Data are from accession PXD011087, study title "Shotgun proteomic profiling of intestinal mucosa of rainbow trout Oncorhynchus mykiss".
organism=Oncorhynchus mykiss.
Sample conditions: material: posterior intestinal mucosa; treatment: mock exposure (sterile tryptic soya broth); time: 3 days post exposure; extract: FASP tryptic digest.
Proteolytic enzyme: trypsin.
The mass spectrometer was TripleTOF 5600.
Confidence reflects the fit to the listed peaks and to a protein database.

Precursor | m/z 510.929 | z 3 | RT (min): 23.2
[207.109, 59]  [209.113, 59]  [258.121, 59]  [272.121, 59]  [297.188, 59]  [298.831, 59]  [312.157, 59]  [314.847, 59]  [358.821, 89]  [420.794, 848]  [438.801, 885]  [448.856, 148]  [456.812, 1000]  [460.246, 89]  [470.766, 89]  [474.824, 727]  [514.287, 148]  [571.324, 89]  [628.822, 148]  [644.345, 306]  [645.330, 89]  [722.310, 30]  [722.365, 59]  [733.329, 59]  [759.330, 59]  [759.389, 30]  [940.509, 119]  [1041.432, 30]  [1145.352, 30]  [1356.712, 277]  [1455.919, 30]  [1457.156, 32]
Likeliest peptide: SSTDLSPAKPSPTSR
P(correct): 90%
Monoisotopic mass: 1529.7686 Da | Share of listed intensity explained: 18% | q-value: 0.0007 | Protein's organism: Oncorhynchus mykiss | Order taken from the database: T3-L5, P7-K9, P10-S11, P12-R15
Explained peaks:
460.246 y4
644.345 y6
940.509 y9
470.766 y9++
514.287 y10++
1356.712 y13
722.365 y14++